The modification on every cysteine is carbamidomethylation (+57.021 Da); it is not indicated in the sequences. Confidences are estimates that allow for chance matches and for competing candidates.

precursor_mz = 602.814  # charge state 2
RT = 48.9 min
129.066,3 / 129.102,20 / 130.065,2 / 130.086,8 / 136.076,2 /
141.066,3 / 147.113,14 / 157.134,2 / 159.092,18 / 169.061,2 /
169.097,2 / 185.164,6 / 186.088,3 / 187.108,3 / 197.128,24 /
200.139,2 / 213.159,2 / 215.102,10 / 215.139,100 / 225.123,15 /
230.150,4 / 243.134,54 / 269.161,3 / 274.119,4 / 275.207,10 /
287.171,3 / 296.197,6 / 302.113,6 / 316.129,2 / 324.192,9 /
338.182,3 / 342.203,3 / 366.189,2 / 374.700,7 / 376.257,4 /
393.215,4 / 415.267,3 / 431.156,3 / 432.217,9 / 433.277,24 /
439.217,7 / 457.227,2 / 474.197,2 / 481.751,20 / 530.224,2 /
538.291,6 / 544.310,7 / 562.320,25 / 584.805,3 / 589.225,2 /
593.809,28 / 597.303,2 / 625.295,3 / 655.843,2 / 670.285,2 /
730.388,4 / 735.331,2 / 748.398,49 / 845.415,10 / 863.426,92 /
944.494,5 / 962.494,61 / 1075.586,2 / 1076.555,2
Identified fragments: y1-H2O = 129.102, y1-NH3 = 130.086, y1 = 147.113, imm. W = 159.092, internal LV-CO = 185.164, internal VD-CO = 187.108, internal LV = 213.159, internal VD = 215.102, a2 = 215.139, b2-H2O = 225.123, internal TK = 230.150, b2 = 243.134, internal GTK-H2O = 269.161, internal DW-CO = 274.119, y2 = 275.207, internal GTK = 287.171, internal DW = 302.113, internal WE = 316.129, b3-H2O = 324.192, b3 = 342.203, y6-NH3++ = 366.189, y6++ = 374.700, y3 = 376.257, y4-H2O = 415.267, internal DWE = 431.156, y7++ = 432.217, y4 = 433.277, b4-H2O = 439.217, b4 = 457.227, internal WEGT = 474.197, y8++ = 481.751, internal VDWE = 530.224, y9++ = 538.291, y5-H2O = 544.310, y5 = 562.320, prec-H2O++ = 593.809, b5-H2O = 625.295, y6-H2O = 730.388, y6 = 748.398, y7-H2O = 845.415, y7 = 863.426, y8 = 962.494, y9 = 1075.586
Proposed sequence: ELVDWEGTKK (99%)
Molecular formula: C54H85N13O18
Backbone bonds with an ion: 9 of 9
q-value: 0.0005
Order not shown by the fragments: none

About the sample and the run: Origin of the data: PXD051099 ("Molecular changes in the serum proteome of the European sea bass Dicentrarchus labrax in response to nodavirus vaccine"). Sample from Dicentrarchus labrax. Sample conditions: material: blood serum. Digestion was done with trypsin. Run on Orbitrap Exploris 480.